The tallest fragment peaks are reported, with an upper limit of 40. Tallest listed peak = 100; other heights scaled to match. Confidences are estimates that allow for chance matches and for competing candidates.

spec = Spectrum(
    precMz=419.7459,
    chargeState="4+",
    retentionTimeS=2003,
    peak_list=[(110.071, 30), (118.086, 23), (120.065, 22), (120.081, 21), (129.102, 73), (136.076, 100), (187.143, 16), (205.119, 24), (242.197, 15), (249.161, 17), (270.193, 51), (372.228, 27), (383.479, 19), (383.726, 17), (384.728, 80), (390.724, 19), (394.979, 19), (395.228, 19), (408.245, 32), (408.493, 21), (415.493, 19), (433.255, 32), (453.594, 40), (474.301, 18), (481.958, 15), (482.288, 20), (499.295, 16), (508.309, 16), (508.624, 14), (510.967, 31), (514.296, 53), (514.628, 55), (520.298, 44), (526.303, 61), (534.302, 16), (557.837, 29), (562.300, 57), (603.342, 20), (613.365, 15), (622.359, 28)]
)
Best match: RIYELRNKERISV
P(correct): 0.99
Modifications: none
Formula: C73H126N24O21
Theoretical neutral mass: 1674.9529 Da
Mass error: +0.9 ppm
Share of listed intensity explained: 44%
Protein match: Proteasome subunit beta type-5 (PSMB5, P28074)
Taxon: Homo sapiens
Measured neutral mass: 1674.954 Da
Fragment annotation:
- y1, 118.086
- y2, 205.119
- y4, 474.301
- y5, 603.342
- y9++, 557.837
- y9+++, 372.228
- y10++, 622.359
- b2, 270.193
- b3, 433.255
- b4, 562.300
- b10+++, 453.594
- b12+++, 520.298
- a2, 242.197
- a4, 534.302
- prec-NH3++++, 415.493
- imm(Y), 136.076

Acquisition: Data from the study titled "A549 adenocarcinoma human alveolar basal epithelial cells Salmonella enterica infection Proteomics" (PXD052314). Species listed for the study: Escherichia coli and Homo sapiens. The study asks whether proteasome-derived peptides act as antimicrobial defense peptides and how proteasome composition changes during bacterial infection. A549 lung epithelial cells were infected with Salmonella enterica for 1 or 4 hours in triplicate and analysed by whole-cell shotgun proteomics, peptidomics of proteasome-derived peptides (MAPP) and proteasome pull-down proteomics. Sample conditions: strain: A549; material: cells. No protease step here; the peptides were measured undigested. Peptides were fragmented with HCD and the spectra were recorded on Orbitrap Exploris 480.